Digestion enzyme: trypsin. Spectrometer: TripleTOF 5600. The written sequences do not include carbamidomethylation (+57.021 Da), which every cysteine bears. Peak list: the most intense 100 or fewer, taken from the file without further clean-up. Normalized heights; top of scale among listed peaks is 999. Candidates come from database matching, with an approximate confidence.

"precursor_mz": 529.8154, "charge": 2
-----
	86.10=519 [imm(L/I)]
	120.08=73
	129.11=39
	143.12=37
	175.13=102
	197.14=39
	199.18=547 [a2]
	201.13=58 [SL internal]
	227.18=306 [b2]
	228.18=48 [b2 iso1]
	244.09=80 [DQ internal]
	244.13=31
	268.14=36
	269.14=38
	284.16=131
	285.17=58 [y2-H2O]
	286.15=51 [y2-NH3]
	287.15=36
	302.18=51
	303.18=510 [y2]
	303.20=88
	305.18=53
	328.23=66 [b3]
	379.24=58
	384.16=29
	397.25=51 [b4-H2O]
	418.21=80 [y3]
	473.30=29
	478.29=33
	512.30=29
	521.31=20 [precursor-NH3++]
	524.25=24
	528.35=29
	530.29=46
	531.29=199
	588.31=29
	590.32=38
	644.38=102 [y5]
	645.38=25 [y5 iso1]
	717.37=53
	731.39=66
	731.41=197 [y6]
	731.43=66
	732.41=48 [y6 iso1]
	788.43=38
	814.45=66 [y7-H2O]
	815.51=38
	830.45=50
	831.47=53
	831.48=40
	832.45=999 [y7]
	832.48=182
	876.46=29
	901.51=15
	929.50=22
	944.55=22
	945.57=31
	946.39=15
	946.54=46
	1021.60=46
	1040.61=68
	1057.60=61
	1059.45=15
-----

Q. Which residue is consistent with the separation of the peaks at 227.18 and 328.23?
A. A residue mass of 101.05, that of threonine (T), matches the observed gap of 101.05.

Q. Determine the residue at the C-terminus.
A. Arginine, written R.

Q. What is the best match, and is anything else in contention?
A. {"IITSLIDQR": "secure, 99%"}

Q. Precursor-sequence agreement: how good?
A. Theoretical m/z = 529.8139, thus error = +2.9 ppm.

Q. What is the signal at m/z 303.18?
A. m/z: 303.18 | Ion: y2 | Description: the last 2 residues (QR), charge 1+